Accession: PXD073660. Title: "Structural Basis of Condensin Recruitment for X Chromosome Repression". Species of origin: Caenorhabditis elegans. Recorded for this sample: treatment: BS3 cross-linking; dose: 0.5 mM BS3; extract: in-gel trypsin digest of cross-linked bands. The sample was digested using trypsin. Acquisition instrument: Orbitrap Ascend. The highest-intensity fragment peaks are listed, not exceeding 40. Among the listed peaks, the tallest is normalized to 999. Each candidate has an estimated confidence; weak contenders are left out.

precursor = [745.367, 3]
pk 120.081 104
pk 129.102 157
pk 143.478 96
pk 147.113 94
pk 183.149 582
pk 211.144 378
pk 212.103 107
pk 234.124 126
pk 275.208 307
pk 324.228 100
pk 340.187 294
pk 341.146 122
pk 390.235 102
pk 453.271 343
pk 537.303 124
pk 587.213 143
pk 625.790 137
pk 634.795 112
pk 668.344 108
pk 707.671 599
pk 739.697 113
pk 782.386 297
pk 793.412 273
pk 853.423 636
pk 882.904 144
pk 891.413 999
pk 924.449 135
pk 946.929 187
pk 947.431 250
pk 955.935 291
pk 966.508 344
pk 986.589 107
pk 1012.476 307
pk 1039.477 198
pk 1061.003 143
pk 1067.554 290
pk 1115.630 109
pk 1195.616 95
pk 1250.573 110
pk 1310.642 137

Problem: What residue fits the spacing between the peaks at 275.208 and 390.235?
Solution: Measured gap 115.027 versus residue mass 115.027: a match to aspartate (D).

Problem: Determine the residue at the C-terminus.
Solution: It is lysine (K).

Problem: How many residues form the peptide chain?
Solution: Residue count: 19.

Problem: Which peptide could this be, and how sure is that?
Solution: LPIEPNEMDQTLANMFDKK (confident)

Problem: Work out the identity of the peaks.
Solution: y1 +K (147.113), y2 +K (275.208), y3 +D (390.235), y4 +F (537.303), y5 +M (668.344), y6 +N (782.386), y7 +A (853.423), y8 +L (966.508), y9 +T (1067.554), y10 +Q (1195.616), y11 +D (1310.642), y15++ (891.413), y16++ +E (955.935), y17++ +I (1012.476), y18++ +P (1061.003), y18+++ (707.671), b2 +LP (211.144), b3 +I (324.228), b4 +E (453.271), b7 +PNE (793.412), b8 +M (924.449), b9 +D (1039.477), y1-H2O (129.102), y15-NH3++ (882.904), y16-H2O++ (946.929), b11-H2O (1250.573), a2 (183.149), prec-NH3+++ (739.697), int(PN) (212.103), int(PIE) (340.187), int(EPN) (341.146), int(PNEMD) (587.213), F immonium (120.081), y16-H2O++ iso1 (947.431)